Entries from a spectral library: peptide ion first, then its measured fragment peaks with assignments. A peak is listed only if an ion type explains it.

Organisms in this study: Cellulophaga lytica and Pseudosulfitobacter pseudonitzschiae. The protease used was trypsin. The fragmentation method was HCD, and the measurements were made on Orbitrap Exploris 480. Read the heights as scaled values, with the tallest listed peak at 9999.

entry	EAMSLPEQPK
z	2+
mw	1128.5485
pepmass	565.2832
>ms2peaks
    102.055|240 a1
    104.053|1617 M immonium
    129.102|416 y1-H2O
    147.113|386 y1
    173.092|1368 a2
    173.128|237 int(SL-CO)
    183.076|639 b2-H2O
    191.085|407 int(MS-CO)
    201.069|415 int(MS-H2O)
    201.089|1889 b2
    201.125|145 int(SL)
    219.080|457 int(MS)
    226.157|206 y2-H2O
    227.102|379 int(PE)
    244.165|1330 y2
    299.663|676 y5++
    314.118|1023 b3-H2O
    332.126|312 b3
    354.215|418 y3-H2O
    355.158|2566 int(PEQ)
    372.225|393 y3
    401.149|1191 b4-H2O
    419.160|222 b4
    483.258|154 y4-H2O
    501.266|377 y4
    580.311|127 y5-H2O
    581.296|199 y5-NH3
    598.320|9999 y5
    711.404|1520 y6
    780.421|128 y7-H2O
    798.436|3293 y7
    929.477|1424 y8
How sure: 0.99

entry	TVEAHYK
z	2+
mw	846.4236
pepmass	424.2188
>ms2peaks
    102.055|651 E immonium
    110.071|866 H immonium
    129.102|4943 y1-H2O
    130.086|1019 y1-NH3
    136.076|938 Y immonium
    147.113|2986 y1
    173.129|9999 a2
    201.124|1695 b2
    310.177|837 y2
    320.137|605 int(EAH-H2O)
    338.146|2302 int(EAH)
    373.696|585 y6++
    447.238|982 y3
    501.209|1009 int(EAHY)
    518.273|1782 y4
    629.305|1432 y5-H2O
    647.313|7387 y5
    746.376|1158 y6
How sure: 0.99

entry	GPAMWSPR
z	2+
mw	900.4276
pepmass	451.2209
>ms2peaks
    104.053|5441 M immonium
    127.087|5248 a2
    155.081|4928 b2
    159.092|9999 W immonium
    175.120|2237 y1
    226.119|4811 b3
    359.203|2966 y3
    545.283|8232 y4
    676.330|5670 y5
    747.359|7874 y6
How sure: 0.99

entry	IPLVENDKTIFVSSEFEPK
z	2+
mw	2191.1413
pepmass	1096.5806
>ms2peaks
    120.081|523 F immonium
    129.102|1247 y1-H2O
    147.113|730 y1
    183.149|1391 a2
    211.144|2556 b2
    226.155|1336 y2-H2O
    244.166|9999 y2
    310.214|1802 int(PLV)
    324.229|1699 b3
    355.197|2020 y3-H2O
    373.208|897 y3
    395.304|1061 a4
    423.297|1696 b4
    439.255|1052 int(PLVE)
    520.278|1544 y4
    552.341|1581 b5
    649.324|573 y5
    666.385|869 b6
    736.358|796 y6
    781.413|2045 b7
    823.381|2565 y7
    909.501|1458 b8
    922.448|1304 y8
    934.968|1282 y16++
    935.470|1617 y16++ isotope
    975.005|557 b17++
    975.505|1220 b17++ isotope
    991.524|631 y17++
    992.535|826 b9-H2O
    1010.557|1477 b9
    1031.046|457 y18-H2O++
    1031.539|1058 y18-NH3++
    1040.041|4558 y18++
    1040.536|7638 y18++ isotope
    1069.519|3126 y9
    1087.586|1581 prec-H2O++
    1088.073|4158 prec-NH3++
    1105.636|589 b10-H2O
    1123.631|1581 b10
    1182.607|1581 y10
    1270.714|894 b11
    1283.651|2552 y11
    1369.785|838 b12
    1411.757|1373 y12
    1526.750|745 y13
    1640.792|960 y14
    1769.848|1102 y15
How sure: 0.99

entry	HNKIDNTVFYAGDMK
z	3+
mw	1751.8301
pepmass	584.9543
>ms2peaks
    110.071|2710 H immonium
    120.081|1814 F immonium
    129.102|2310 y1-H2O
    130.086|598 y1-NH3
    136.076|1874 Y immonium
    147.113|1770 y1
    252.109|829 b2
    278.153|2956 y2
    283.144|1242 int(FY-CO)
    311.139|746 int(FY)
    403.202|3159 b7-H2O++
    403.697|3177 b7-NH3++
    407.158|812 int(YAGD)
    412.207|1071 b7++
    450.202|1727 y4
    452.736|1128 b8-H2O++
    453.232|1501 b8-NH3++
    461.742|715 b8++
    521.237|3800 y5
    608.318|902 b5
    684.303|4806 y6
    722.359|839 b6
    805.396|780 b7-H2O
    806.387|503 b7-NH3
    823.408|890 b7
    831.372|9999 y7
    905.445|603 b8-NH3
    930.440|1681 y8
How sure: 0.99